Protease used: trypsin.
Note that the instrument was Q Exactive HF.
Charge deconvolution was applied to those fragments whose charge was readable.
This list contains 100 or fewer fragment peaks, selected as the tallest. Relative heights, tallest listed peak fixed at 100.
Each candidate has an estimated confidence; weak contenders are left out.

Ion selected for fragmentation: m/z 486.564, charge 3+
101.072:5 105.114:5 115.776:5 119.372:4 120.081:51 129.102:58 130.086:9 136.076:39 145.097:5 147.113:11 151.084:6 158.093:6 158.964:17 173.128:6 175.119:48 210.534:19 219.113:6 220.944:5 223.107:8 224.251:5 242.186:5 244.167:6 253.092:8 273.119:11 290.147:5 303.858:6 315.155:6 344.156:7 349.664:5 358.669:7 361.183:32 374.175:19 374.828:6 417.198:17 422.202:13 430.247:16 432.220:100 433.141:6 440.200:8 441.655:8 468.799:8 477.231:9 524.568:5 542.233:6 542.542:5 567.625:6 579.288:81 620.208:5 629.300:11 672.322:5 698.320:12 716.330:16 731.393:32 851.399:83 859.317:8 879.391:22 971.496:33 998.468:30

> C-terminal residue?
That is arginine (R).

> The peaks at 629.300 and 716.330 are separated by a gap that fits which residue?
A residue mass of 87.032, that of serine (S), matches the observed gap of 87.030.

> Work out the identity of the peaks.
y1 +R = 175.119; y2 +D = 290.147; y3 +A = 361.183; y4 +A = 432.220; y5 +F = 579.288; y11²⁺ = 672.322; b6 = 629.300; b6²⁺ = 315.155; b7 +S = 716.330; b7²⁺ = 358.669; b8 +Y = 879.391; b8²⁺ = 440.200; y1-NH3 = 158.093; y2-NH3 = 273.119; y3-NH3 = 344.156; b7-H2O = 698.320; b7-H2O²⁺ = 349.664; a8 = 851.399; FA internal = 219.113; immonium F = 120.081; immonium Y = 136.076

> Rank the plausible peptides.
GGKRDDSYFAADR
Estimated probability: 0.99

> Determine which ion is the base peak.
It is y4 at m/z 432.220: the last 4 residues (AADR), charge 1+.

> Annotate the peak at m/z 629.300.
At m/z 629.300 the ion is b6, which denotes the first 6 residues (GGKRDD), charge 1+.

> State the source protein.
Uncharacterized protein (NVIE_013950, A0A060HK17), residues 5 to 17.